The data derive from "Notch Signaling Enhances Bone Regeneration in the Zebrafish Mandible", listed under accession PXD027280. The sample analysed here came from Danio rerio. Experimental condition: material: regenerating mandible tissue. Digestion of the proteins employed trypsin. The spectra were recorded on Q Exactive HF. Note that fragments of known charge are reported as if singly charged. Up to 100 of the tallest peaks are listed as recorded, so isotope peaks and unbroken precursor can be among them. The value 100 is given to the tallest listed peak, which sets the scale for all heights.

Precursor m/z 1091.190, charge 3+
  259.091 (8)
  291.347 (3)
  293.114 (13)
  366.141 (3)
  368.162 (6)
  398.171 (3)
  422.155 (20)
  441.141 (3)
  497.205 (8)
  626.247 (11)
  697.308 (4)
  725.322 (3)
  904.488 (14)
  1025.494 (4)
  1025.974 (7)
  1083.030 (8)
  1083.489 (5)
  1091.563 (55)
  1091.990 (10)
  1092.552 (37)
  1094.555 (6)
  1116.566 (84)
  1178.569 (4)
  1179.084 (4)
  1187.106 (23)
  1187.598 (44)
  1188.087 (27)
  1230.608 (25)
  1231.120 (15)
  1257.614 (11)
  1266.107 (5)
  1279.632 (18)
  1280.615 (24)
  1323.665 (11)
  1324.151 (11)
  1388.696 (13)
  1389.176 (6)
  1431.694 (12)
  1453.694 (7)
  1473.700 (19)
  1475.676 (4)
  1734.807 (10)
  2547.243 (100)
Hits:
1) GFYEEVSSPLLSEVNFH[Carbamidomethyl]YPDNTVNSLTR | possible, 40%
Precursor neutral mass: 3270.548 Da
Marked peaks: 904.488 [y8]; 1116.566 [y10]; 1279.632 [y11]; 1473.700 [y12]; 1734.807 [y14]; 1025.494 [y17(2+)]; 1187.106 [y20(2+)]; 1230.608 [y21(2+)]; 2547.243 [y22]; 1323.665 [y23(2+)]; 368.162 [b3]; 497.205 [b4]; 626.247 [b5]; 725.322 [b6]; 1178.569 [y20-NH3(2+)]; 259.091 [internal EE]; 293.114 [internal YE]; 422.155 [internal YEE]; 1187.598 [y20(2+) iso1]; 1231.120 [y21(2+) iso1]